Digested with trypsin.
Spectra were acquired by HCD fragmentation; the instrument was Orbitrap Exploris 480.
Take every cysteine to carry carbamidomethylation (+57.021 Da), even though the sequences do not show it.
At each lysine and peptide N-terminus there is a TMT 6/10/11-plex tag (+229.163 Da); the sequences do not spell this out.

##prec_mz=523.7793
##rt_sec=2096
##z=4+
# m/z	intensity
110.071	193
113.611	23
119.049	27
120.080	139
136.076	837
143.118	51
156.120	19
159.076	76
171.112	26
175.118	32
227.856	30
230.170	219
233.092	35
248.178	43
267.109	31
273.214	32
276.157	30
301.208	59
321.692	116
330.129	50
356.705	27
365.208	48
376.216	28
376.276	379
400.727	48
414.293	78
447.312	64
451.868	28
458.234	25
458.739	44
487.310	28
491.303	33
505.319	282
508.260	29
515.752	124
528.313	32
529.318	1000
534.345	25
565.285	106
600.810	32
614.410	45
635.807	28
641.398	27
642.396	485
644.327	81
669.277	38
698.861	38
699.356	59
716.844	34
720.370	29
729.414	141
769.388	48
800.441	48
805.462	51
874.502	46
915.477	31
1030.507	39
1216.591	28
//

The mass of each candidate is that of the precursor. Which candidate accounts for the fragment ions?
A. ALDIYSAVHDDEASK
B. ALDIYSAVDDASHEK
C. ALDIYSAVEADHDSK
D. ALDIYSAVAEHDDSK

(B)

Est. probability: 99%
Fragment assignments: 376.28 [y1+]; 505.32 [y2+]; 321.69 [y3++]; 729.41 [y4+]; 365.21 [y4++]; 800.44 [y5+]; 400.73 [y5++]; 915.48 [y6+]; 458.23 [y6++]; 1030.51 [y7+]; 515.75 [y7++]; 565.29 [y8++]; 600.81 [y9++]; 644.33 [y10++]; 301.21 [b1+]; 414.29 [b2+]; 529.32 [b3+]; 642.40 [b4+]; 805.46 [b5+]; 487.31 [y2-H2O+]; 635.81 [y10-NH3++]; 716.84 [y11-H2O++]; 874.50 [b6-H2O+]; 273.21 [a1+]; 614.41 [a4+]; 143.12 [int. AV-CO]; 159.08 [int. SA]; 171.11 [int. AV]; 267.11 [int. HE]; 330.13 [int. VDD]; 110.07 [Imm-H]; 136.08 [Imm-Y]; 230.17 [intact tag]